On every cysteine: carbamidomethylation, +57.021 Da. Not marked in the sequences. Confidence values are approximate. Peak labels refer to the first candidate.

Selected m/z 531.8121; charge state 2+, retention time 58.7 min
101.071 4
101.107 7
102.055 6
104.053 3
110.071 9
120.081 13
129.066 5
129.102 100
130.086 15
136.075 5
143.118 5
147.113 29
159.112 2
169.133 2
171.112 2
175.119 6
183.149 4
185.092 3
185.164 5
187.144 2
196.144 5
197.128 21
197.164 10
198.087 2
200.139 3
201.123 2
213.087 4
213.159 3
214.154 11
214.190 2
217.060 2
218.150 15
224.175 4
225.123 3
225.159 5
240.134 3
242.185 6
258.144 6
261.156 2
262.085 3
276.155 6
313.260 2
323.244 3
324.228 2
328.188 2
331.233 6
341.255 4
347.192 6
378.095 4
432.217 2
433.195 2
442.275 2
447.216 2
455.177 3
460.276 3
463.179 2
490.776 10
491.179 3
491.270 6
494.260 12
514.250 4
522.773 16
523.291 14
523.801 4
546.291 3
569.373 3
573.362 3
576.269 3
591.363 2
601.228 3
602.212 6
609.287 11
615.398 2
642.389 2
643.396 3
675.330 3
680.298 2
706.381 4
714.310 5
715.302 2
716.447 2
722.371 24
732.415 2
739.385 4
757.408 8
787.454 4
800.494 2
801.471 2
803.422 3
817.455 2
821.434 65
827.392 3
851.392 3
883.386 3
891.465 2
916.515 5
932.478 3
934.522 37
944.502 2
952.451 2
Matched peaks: 147.113 is y1, 276.155 is y2, 347.192 is y3, 494.260 is y4, 609.287 is y5, 722.371 is y6, 821.434 is y7, 934.522 is y8, 242.185 is b2, 341.255 is b3, 916.515 is b8, 129.102 is y1-H2O, 130.086 is y1-NH3, 258.144 is y2-H2O, 803.422 is y7-H2O, 224.175 is b2-H2O, 225.159 is b2-NH3, 323.244 is b3-H2O, 324.228 is b3-NH3, 101.107 is a1, 214.190 is a2, 313.260 is a3, 185.164 is internal LV-CO, 213.159 is internal LV, 328.188 is internal VLD, 463.179 is internal DFAE, 102.055 is imm. E, 120.081 is imm. F
Interpretation: KLVLDFAEK - very strong
Mods: none
Molecular formula: C50H83N11O14
Calculated mass: 1061.6121 Da
Precursor mass error: -2.3 ppm
Share of listed intensity explained: 55%
Bond coverage: 8 of 8
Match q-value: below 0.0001
Order not shown by the fragments: none

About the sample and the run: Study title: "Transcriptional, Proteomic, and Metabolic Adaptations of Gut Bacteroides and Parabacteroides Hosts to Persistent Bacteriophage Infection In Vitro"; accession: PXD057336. Digestion was done with trypsin. MS2 spectra: HCD, acquired on Orbitrap Exploris 480.